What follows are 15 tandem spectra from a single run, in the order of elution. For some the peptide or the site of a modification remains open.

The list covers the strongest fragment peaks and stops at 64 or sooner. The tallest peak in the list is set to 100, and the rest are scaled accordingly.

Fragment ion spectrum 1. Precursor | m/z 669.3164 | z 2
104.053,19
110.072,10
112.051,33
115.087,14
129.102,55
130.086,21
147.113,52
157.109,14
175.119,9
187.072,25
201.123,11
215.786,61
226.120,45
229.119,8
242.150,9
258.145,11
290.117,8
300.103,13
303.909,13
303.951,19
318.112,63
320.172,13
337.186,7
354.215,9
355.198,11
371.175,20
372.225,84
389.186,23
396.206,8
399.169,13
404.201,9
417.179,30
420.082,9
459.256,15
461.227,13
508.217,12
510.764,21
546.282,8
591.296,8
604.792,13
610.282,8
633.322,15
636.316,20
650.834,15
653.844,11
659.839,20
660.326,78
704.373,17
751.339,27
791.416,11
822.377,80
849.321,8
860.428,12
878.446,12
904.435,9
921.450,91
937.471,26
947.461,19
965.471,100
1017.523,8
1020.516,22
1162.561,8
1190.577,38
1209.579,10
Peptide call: EGMVVADKNC[Carbamidomethyl]SK 0.99
Bonds covered: 9 of 11
Protein: Proteasome subunit beta type-7 (Psmb7, P70195)
Specificity: one end was not made by the enzyme
Order not shown by the fragments: N9-S11
Fragment ions:
* 104.053 = M immonium
* 129.102 = y1-H2O
* 130.086 = y1-NH3
* 147.113 = y1
* 187.072 = b2
* 290.117 = a3
* 300.103 = b3-H2O
* 318.112 = b3
* 389.186 = a4
* 399.169 = b4-H2O
* 417.179 = b4
* 461.227 = y8^2+
* 508.217 = y4
* 510.764 = y9^2+
* 604.792 = y11^2+
* 636.316 = y5
* 751.339 = y6
* 822.377 = y7
* 921.450 = y8
* 1020.516 = y9
* 1190.577 = y11-H2O

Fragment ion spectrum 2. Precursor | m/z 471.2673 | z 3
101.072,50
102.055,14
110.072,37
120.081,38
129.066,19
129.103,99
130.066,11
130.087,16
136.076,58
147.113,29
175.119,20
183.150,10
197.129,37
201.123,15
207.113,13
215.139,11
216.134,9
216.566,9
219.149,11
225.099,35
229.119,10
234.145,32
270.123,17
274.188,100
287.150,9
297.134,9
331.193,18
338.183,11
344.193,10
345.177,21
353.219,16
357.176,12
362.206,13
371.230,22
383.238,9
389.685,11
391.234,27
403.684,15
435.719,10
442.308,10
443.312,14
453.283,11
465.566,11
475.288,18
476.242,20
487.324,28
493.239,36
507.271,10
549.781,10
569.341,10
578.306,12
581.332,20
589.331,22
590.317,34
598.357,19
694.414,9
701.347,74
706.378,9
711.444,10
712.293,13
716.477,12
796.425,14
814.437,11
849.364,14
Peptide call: KLEVQLQ[Ammonia-loss]DLQSK 0.75; or anything else 0.25
Fragment ions:
* 101.072 = Q immonium
* 102.055 = E immonium
* 129.103 = y1-H2O
* 130.087 = y1-NH3
* 147.113 = y1
* 216.134 = y2-H2O
* 234.145 = y2
* 287.150 = y5-NH3^2+
* 344.193 = y3-H2O
* 345.177 = y3-NH3
* 353.219 = b3-H2O
* 357.176 = internal EVQ
* 362.206 = y3
* 371.230 = b3
* 475.288 = y4
* 581.332 = b5-NH3
* 590.317 = y5
* 598.357 = b5
* 694.414 = b6-NH3
* 701.347 = y6
* 711.444 = b6
* 796.425 = y7-H2O
* 814.437 = y7

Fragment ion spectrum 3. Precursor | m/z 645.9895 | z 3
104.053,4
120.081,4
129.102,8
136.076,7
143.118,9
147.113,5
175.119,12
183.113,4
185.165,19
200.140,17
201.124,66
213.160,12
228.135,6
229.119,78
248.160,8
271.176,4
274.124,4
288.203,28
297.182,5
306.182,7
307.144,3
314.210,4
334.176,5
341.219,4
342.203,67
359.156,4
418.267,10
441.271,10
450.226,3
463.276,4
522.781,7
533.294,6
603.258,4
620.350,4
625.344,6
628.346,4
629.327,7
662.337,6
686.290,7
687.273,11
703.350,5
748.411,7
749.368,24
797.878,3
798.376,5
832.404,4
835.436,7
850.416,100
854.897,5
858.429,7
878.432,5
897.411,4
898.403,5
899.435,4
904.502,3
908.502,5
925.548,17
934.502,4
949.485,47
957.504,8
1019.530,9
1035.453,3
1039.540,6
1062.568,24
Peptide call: RQN[Deamidated]GDDPLMTYRFPPK 0.30; or RQNGDDPLMTYRFPPK as its M+1 isotope 0.20; or anything else 0.50
Fragment ions (best match):
* 104.053 = M immonium
* 120.081 = F immonium
* 129.102 = y1-H2O
* 136.076 = Y immonium
* 147.113 = y1
* 341.219 = y3
* 625.344 = y10^2+
* 687.273 = b6
* 798.376 = b13^2+
* 897.411 = b8
* 908.502 = y7
* 1039.540 = y8

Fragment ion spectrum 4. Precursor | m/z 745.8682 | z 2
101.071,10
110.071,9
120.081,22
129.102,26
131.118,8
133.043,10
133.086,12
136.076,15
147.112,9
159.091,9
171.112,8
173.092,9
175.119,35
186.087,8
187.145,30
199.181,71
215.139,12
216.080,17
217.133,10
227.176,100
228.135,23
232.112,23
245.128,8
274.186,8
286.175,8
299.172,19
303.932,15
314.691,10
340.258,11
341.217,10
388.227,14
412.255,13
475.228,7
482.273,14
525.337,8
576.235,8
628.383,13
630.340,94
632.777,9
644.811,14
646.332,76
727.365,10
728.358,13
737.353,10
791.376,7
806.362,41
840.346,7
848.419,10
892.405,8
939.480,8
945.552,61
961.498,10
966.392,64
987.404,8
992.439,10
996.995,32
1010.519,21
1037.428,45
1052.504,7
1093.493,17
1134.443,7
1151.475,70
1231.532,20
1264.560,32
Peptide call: ILLNAC[Carbamidomethyl]C[Carbamidomethyl]PGW[Dioxidation]VR 0.90
Bonds covered: 8 of 11
Order not shown by the fragments: P8-W10
Fragment ions:
* 133.043 = C(cam) immonium
* 159.091 = W immonium
* 175.119 = y1
* 186.087 = internal NA
* 199.181 = a2
* 227.176 = b2
* 228.135 = internal LN
* 274.186 = y2
* 299.172 = internal LNA
* 340.258 = b3
* 341.217 = internal LLN
* 412.255 = internal LLNA
* 475.228 = y3-NH3
* 525.337 = b5
* 576.235 = y9^2+
* 632.777 = y10^2+
* 646.332 = y5
* 737.353 = prec-NH3^2+
* 806.362 = y6
* 966.392 = y7
* 1037.428 = y8
* 1134.443 = y9-NH3
* 1151.475 = y9
* 1264.560 = y10

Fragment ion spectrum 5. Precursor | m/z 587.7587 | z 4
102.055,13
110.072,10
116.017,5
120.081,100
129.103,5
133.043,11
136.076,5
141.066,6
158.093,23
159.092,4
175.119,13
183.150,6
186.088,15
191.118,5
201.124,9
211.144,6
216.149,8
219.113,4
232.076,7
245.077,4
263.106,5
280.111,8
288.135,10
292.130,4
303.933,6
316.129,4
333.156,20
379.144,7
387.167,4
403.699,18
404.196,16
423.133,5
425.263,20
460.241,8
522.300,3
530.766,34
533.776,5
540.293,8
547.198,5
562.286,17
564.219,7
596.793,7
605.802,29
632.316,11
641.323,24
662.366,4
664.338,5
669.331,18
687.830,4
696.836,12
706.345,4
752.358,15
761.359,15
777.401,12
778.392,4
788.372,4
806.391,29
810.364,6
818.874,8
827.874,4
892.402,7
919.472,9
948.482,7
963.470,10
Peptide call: none found

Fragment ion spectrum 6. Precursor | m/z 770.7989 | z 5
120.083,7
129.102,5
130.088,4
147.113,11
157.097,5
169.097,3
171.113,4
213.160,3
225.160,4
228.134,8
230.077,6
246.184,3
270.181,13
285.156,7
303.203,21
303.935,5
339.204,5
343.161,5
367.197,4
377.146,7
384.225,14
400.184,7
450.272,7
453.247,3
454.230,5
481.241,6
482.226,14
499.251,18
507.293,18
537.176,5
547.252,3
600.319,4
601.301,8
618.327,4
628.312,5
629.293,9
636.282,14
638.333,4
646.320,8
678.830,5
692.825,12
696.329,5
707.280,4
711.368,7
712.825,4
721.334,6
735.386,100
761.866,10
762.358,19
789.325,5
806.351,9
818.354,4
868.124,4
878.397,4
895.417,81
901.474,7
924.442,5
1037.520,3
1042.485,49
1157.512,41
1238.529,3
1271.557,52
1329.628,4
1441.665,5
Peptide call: unknown

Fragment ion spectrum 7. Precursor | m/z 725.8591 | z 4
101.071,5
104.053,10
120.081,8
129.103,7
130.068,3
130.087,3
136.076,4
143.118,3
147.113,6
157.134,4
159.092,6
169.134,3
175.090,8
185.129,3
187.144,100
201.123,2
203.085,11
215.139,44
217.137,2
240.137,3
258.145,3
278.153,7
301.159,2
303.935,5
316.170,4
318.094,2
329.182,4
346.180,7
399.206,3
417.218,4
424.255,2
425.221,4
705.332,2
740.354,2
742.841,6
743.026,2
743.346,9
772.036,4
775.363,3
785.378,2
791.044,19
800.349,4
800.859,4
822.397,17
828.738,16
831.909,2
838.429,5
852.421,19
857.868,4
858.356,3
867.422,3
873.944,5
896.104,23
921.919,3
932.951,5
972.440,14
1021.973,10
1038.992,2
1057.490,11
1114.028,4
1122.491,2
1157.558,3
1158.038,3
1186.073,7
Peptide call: TLMALGSLAVTKN[Deamidated]DGNYRGDPNWFMK 0.85; or TLMALGSLAVTKNDGN[Deamidated]YRGDPNWFMK 0.10
Bonds covered: 17 of 25
Protein: Transgelin (Tagln, P37804)
Order not shown by the fragments: T1-L2, G15-D20, P21-W23
Fragment ions (best match):
* 104.053 = M immonium
* 120.081 = F immonium
* 129.103 = y1-H2O
* 130.087 = y1-NH3
* 136.076 = Y immonium
* 147.113 = y1
* 157.134 = internal AL-CO
* 159.092 = W immonium
* 175.090 = internal MA-CO
* 185.129 = internal AL
* 187.144 = a2
* 201.123 = internal SL
* 203.085 = internal MA
* 215.139 = b2
* 240.137 = internal LGS-H2O
* 258.145 = internal LGS
* 278.153 = y2
* 316.170 = internal LMA
* 329.182 = internal ALGS
* 346.180 = b3
* 399.206 = b4-H2O
* 417.218 = b4
* 425.221 = y3
* 705.332 = y18^3+
* 742.841 = y12^2+
* 743.026 = y19^3+
* 743.346 = y12^2+ 13C
* 772.036 = y20^3+
* 791.044 = y21^3+
* 800.349 = y13^2+
* 822.397 = y6
* 828.738 = y22^3+
* 852.421 = y23^3+
* 857.868 = y14^2+
* 867.422 = b17-NH3^2+
* 896.104 = y24^3+
* 921.919 = y15^2+
* 972.440 = y16^2+
* 1021.973 = y17^2+
* 1057.490 = y18^2+
* 1114.028 = y19^2+
* 1157.558 = y20^2+

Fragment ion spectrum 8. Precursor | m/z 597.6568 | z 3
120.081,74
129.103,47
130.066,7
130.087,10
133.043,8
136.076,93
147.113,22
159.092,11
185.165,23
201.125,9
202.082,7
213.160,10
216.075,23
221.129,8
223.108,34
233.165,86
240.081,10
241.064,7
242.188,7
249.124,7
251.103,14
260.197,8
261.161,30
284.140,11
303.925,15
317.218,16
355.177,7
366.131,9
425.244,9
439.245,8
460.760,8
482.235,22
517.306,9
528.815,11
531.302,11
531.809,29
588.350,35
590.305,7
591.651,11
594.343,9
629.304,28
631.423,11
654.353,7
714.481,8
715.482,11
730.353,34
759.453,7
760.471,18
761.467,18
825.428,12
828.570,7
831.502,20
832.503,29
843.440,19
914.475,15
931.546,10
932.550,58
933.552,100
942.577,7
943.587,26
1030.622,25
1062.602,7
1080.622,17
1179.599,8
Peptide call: unassigned

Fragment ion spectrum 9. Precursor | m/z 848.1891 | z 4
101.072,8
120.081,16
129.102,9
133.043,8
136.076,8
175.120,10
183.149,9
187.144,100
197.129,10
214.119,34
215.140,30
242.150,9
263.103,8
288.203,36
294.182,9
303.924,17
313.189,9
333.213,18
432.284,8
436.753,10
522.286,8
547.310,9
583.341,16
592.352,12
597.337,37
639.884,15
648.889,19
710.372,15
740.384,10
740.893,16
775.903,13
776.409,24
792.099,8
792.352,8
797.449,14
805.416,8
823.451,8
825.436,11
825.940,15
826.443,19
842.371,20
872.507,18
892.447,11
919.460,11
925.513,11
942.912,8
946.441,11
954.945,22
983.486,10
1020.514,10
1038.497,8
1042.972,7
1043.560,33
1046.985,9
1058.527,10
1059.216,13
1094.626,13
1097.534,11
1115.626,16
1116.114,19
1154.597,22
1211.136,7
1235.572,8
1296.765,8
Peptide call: KRYEVPVPLTIPSPPLNTC[Carbamidomethyl]ENC[Carbamidomethyl]LYDVSVK as its M+1 isotope 0.90
Bonds covered: 11 of 28
Protein: Sucrase-isomaltase, intestinal (Mgam2-ps, A0A571BDS5)
Order not shown by the fragments: K1-V7, P8-T10, P12-S13, P14-E20, S27-K29
Fragment ions:
* 129.102 = y1-H2O
* 133.043 = C(cam) immonium
* 136.076 = Y immonium
* 294.182 = internal PVP
* 333.213 = y3
* 432.284 = y4
* 436.753 = b7^2+
* 547.310 = y5
* 583.341 = b10-H2O^2+
* 592.352 = b10^2+
* 639.884 = b11-H2O^2+
* 648.889 = b11^2+
* 710.372 = y6
* 792.352 = y13-H2O^2+
* 823.451 = y7
* 872.507 = b7
* 946.441 = y16-NH3^2+
* 954.945 = y16^2+
* 983.486 = y8
* 1046.985 = y18^2+
* 1097.534 = y9
* 1296.765 = b11

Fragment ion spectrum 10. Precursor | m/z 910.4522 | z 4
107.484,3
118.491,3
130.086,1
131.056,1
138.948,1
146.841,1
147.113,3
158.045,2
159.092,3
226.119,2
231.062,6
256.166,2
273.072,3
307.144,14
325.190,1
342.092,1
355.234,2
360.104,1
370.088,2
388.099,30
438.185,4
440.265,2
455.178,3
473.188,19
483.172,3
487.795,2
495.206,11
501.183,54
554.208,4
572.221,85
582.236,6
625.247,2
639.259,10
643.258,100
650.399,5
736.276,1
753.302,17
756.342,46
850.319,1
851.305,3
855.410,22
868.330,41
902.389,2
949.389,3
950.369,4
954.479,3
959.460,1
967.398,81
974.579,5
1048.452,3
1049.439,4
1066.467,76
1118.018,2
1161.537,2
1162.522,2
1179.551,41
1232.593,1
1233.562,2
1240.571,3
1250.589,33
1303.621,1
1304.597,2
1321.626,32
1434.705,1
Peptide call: no confident match

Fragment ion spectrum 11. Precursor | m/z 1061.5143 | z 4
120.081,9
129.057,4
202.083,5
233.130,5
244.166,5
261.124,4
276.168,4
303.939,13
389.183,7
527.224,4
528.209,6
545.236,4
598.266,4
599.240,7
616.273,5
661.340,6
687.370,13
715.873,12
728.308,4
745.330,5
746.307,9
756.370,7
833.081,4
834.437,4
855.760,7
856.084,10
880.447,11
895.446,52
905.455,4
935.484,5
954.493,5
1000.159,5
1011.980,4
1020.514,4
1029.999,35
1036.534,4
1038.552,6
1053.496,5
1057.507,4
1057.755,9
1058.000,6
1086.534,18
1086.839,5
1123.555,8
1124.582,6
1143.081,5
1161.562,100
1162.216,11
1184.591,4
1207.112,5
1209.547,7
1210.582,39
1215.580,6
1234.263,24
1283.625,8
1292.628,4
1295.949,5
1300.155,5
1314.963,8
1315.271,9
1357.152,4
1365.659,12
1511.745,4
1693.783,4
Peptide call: TLDAMAFN[Deamidated]KFNVLHWHIVDDQSFPYQSTTFPELSNK as its M+1 isotope 0.45; or TLDAMAFNKFN[Deamidated]VLHWHIVDDQSFPYQSTTFPELSNK as its M+1 isotope 0.40; or TLDAMAFNKFNVLHWHIVDDQSFPYQSTTFPELSNK as its M+2 isotope 0.05
Protein: Beta-hexosaminidase subunit beta (Hexb, P20060)
Fragment ions (best match):
* 120.081 = F immonium
* 389.183 = internal PYQ
* 687.370 = y6
* 756.370 = y13^2+
* 833.081 = b21^3+
* 834.437 = y7
* 895.446 = b15^2+
* 935.484 = y8
* 1020.514 = b17^2+
* 1036.534 = y9
* 1123.555 = y10
* 1283.625 = b22-H2O^2+
* 1292.628 = b22^2+
* 1357.152 = b23-H2O^2+
* 1511.745 = y13

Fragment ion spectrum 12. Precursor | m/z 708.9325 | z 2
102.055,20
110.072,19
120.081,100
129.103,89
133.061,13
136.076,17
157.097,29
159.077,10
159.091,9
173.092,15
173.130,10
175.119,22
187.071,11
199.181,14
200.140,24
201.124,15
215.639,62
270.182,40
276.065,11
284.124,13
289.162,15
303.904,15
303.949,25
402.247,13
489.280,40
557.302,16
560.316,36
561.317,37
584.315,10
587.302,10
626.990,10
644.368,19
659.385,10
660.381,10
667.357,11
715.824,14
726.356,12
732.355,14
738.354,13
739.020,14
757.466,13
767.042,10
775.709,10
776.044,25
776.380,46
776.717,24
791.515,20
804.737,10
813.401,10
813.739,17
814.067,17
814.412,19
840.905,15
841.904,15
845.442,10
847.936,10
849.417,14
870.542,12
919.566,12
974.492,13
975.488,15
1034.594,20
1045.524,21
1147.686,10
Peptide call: [Carbamyl]-LLLDGAPLIAIHK 0.35; or anything else 0.65
Fragment ions:
* 110.072 = H immonium
* 129.103 = a1
* 157.097 = b1
* 270.182 = b2
* 791.515 = y7
* 919.566 = y9
* 1034.594 = y10
* 1147.686 = y11

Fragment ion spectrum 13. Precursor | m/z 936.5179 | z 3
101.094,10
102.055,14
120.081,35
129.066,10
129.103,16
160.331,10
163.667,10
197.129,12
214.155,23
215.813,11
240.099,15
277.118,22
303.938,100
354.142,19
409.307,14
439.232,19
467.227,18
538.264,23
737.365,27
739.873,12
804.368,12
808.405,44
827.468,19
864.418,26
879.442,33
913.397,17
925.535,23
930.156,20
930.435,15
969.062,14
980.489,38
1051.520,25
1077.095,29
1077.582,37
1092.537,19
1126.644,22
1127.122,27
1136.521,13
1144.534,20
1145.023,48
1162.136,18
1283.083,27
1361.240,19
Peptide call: QQNLAVSESPVTPSALAELLNLLDRK as its M+1 isotope 0.55; or anything else 0.45
Fragment ions:
* 102.055 = E immonium
* 129.103 = y1-H2O
* 240.099 = b2-NH3
* 354.142 = b3-NH3
* 467.227 = b4-NH3
* 538.264 = b5-NH3
* 827.468 = y15^2+
* 925.535 = y17^2+
* 969.062 = y18^2+
* 1077.095 = y20^2+
* 1126.644 = y21^2+
* 1162.136 = y22^2+

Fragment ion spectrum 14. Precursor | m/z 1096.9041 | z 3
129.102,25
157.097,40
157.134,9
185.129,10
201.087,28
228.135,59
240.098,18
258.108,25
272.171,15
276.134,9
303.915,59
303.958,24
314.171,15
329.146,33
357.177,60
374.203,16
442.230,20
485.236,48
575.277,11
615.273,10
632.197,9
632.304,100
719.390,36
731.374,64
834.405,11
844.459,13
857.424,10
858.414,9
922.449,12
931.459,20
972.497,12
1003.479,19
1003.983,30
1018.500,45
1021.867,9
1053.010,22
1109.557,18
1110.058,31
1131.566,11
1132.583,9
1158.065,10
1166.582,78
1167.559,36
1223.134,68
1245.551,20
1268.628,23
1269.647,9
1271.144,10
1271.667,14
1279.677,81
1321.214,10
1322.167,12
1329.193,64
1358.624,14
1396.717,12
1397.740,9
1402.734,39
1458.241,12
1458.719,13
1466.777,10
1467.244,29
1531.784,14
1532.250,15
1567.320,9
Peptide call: [Carbamyl]-LAEQFVLLNLVYETTDKHLSPDGQYVPR 0.90
Bonds covered: 20 of 27
Protein: Anterior gradient protein 2 homolog (Agr2, O88312)
Order not shown by the fragments: Y12-E13, T14-D16, G23-V26, P27-R28
Fragment ions:
* 129.102 = a1
* 157.097 = b1
* 201.087 = internal AE
* 228.135 = b2
* 240.098 = internal EQ-H2O
* 258.108 = internal EQ
* 272.171 = y2
* 276.134 = internal QF
* 329.146 = internal AEQ
* 357.177 = b3
* 485.236 = b4
* 615.273 = b5-NH3
* 632.304 = b5
* 719.390 = y6
* 731.374 = b6
* 834.405 = y7
* 844.459 = b7
* 857.424 = y15^2+
* 931.459 = y8
* 1003.479 = y17^2+
* 1003.983 = y17^2+ 13C
* 1018.500 = y9
* 1053.010 = y18^2+
* 1109.557 = y19^2+
* 1110.058 = y19^2+ 13C
* 1131.566 = y10
* 1158.065 = y20-NH3^2+
* 1166.582 = y20^2+
* 1223.134 = y21^2+
* 1268.628 = y11
* 1271.144 = y22-NH3^2+
* 1279.677 = y22^2+
* 1329.193 = y23^2+
* 1396.717 = y12
* 1402.734 = y24^2+
* 1458.241 = y25-NH3^2+
* 1466.777 = y25^2+

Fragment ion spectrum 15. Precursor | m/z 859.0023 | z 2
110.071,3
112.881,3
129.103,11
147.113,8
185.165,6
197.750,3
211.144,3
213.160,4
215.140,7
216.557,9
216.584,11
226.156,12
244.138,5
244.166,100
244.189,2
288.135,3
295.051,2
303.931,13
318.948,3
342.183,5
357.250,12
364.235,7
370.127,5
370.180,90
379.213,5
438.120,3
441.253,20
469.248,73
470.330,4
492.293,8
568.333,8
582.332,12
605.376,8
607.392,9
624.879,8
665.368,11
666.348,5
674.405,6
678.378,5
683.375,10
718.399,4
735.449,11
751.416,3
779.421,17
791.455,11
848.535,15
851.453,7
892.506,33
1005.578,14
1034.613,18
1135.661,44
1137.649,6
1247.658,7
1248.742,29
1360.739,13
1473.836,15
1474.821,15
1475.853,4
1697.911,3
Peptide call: C[Pyro-carbamidomethyl]ILVITWIQHLIPK 0.70; or anything else 0.30
Fragment ions:
* 110.071 = H immonium
* 129.103 = y1-H2O
* 147.113 = y1
* 185.165 = internal LV-CO
* 211.144 = internal IP
* 213.160 = internal LV
* 215.140 = internal IT
* 226.156 = y2-H2O
* 244.166 = y2
* 288.135 = internal TW
* 342.183 = a3
* 357.250 = y3
* 364.235 = internal HLI
* 370.180 = b3
* 441.253 = a4
* 469.248 = b4
* 470.330 = y4
* 492.293 = internal IQHL
* 568.333 = y9^2+
* 582.332 = b5
* 607.392 = y5
* 624.879 = y10^2+
* 665.368 = b6-H2O
* 674.405 = y11^2+
* 683.375 = b6
* 735.449 = y6
* 848.535 = y7
* 851.453 = b7-H2O
* 1034.613 = y8
* 1135.661 = y9
* 1247.658 = b10
* 1248.742 = y10
* 1360.739 = b11
* 1473.836 = b12

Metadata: The sample was prepared from Mus musculus. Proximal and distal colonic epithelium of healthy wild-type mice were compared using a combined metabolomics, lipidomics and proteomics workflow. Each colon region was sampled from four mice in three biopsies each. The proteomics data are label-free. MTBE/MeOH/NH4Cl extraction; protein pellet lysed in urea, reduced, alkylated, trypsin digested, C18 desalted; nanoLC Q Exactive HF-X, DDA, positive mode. Sample conditions: genotype: wild type; health: healthy. enzyme=trypsin. The instrument was Q Exactive HF-X, and the fragmentation method was HCD.